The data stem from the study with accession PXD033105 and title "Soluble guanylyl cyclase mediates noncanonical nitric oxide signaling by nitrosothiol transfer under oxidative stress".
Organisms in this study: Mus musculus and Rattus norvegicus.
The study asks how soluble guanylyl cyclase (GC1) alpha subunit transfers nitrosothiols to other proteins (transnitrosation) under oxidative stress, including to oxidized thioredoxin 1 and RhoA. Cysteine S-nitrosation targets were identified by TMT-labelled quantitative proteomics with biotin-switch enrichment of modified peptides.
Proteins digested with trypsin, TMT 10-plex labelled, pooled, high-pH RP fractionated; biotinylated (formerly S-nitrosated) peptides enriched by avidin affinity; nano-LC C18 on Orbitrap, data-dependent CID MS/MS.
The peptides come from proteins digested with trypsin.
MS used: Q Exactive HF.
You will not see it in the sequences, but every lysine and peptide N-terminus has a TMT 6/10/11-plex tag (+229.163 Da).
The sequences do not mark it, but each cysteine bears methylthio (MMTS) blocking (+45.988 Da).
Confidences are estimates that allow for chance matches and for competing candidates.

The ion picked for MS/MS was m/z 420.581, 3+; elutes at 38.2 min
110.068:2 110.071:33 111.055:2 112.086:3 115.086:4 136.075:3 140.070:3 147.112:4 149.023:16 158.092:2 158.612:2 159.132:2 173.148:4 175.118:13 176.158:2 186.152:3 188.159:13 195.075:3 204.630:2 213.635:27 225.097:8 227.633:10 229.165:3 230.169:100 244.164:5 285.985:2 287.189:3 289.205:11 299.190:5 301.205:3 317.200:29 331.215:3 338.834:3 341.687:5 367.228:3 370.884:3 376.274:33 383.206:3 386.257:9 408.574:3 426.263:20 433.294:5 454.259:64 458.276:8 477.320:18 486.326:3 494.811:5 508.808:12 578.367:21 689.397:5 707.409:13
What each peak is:
110.071 immonium H
227.633 b2++
230.169 tag ion
289.205 a1
317.200 b1
341.687 b4++
376.274 y1
383.206 b5-H2O++
426.263 a2
454.259 b2
477.320 y2
578.367 y3
689.397 y4-H2O
707.409 y4
First choice: SHVETTK, probability 99%
Mods: only the fixed ones
Elemental formula: C49[13C]8H96N12[15N]2O17
Monoisotopic mass: 1258.7287 Da
Intensity explained: 65%
Protein match: Melanoma-associated antigen E1 (Magee1, A1A5P9)
Residues: 635-641
Precursor neutral mass: 1258.721 Da